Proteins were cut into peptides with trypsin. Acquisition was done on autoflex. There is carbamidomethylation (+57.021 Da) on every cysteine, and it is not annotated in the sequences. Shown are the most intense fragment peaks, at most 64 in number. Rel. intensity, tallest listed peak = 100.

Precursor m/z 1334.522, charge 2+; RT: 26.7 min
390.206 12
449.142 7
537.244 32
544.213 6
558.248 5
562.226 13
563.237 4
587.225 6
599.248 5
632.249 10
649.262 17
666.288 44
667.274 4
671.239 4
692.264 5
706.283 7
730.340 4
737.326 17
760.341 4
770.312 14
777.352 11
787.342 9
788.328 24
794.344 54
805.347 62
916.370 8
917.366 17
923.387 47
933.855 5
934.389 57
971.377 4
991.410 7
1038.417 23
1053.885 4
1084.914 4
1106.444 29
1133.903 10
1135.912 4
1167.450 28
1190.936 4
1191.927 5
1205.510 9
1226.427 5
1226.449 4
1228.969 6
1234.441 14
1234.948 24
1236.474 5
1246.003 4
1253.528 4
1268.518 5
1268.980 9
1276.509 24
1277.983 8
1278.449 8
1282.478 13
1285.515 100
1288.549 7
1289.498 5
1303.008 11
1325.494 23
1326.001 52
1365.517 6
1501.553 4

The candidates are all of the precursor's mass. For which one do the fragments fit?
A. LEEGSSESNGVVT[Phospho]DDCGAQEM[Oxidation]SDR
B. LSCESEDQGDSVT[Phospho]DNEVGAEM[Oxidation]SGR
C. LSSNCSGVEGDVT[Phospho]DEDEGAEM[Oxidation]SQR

Best fit: C

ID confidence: highly likely, 90%
Fragment annotation: 390.21 y3; 449.14 int(SSNC); 537.24 y4; 544.21 b5-18; 562.23 b5; 649.26 b6; 666.29 y5; 706.28 b7; 737.33 y6; 777.35 a8; 787.34 b8-18; 788.33 b8-17; 794.34 y7; 805.35 b8; 916.37 b9-18; 917.37 b9-17; 923.39 y8; 934.39 b9; 991.41 b10; 1038.42 y9; 1053.89 y19^2; 1084.91 y20-98^2; 1106.44 b11; 1133.90 y20^2; 1167.45 y10; 1190.94 y21^2; 1205.51 b12; 1228.97 y23-98^2; 1234.44 y22^2; 1234.95 y22^2 13C; 1268.98 y23-18^2; 1277.98 y23^2; 1282.48 y11; 1285.52 precursor-98^2; 1288.55 b13-98; 1325.49 precursor-18^2; 1326.00 precursor-17^2; 1365.52 y12-98; 1501.55 b14